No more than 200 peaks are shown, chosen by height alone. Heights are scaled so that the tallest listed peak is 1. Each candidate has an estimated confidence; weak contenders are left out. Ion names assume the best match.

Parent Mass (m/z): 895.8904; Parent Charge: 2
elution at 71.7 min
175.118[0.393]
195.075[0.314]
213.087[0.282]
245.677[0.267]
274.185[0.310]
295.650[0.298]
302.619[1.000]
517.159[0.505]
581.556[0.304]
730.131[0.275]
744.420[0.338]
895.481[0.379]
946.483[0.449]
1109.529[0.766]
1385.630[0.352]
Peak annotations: 175.12: y(1), 213.09: b(2)-CH4SO, 274.19: y(2), 517.16: b(4)-H2O, 744.42: y(6), 946.48: y(8), 1109.53: y(9), 1385.63: y(11)
Rank 1: EM(+15.99)EEFYSDWNGLVR, 0.90
Modified residues: oxidation on M2; Formula: C79H111N19O27S; Calculated mass: 1789.7618 Da; Precursor error: +2.5 ppm; Explained intensity: 54%; Bond coverage: 6 of 13; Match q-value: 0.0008; Taxon: Aspergillus brasiliensis; Neutral mass: 1789.766 Da

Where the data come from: Sample origin: Aspergillus brasiliensis CBS 101740. Sample details: strain: CBS 101740; material: conidia; treatment: untreated control; dose: 0 J/cm2. Cleaved with trypsin. Source instrument: Q Exactive HF.